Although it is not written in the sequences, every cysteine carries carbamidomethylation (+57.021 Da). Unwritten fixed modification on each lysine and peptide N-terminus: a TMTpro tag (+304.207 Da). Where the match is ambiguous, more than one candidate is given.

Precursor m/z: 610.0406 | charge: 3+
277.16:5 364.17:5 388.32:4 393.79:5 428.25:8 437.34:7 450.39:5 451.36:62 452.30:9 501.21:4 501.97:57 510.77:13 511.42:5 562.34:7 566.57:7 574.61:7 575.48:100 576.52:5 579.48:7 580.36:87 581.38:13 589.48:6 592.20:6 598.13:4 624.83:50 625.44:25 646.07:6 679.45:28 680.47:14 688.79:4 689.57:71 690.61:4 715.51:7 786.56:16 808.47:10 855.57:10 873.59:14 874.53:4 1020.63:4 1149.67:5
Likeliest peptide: ILALASFEVEK (0.99)
Formula: C73[13C]14H144N14[15N]4O23
Calculated monoisotopic mass: 1827.1003 Da
Bonds covered: 7 of 10
Protein match: Protein LZIC (LZIC, Q8WZA0)
Position in protein: 177-187
Species: Homo sapiens
Order not fixed by the main ion series: I1-L4
Peak identities: 451.36 y1 +K, 580.36 y2 +E, 679.45 y3 +V, 808.47 y4 +E, 715.51 b4, 786.56 b5 +A, 393.79 b5²⁺, 873.59 b6 +S, 437.34 b6²⁺, 1020.63 b7 +F, 510.77 b7²⁺, 1149.67 b8 +E, 575.48 b8²⁺, 624.83 b9²⁺ +V, 689.57 b10²⁺ +E, 562.34 y2-H2O, 855.57 b6-H2O, 428.25 b6-H2O²⁺, 501.97 b7-H2O²⁺, 566.57 b8-H2O²⁺, 452.30 y1 M+1, 581.38 y2 M+1, 680.47 y3 M+1, 874.53 b6 M+1

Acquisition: Sample organism: Homo sapiens. The sample: material: retina (macular punch inferior to fovea); mixed in multiplex: post-mortem interval 12 h and 18 h, 7 donors; fraction: high pH fraction 33% acetonitrile. The enzyme used for digestion was trypsin. Data were collected with CID fragmentation on Orbitrap Eclipse. MS2 resolution: low (0.5 m/z tolerance).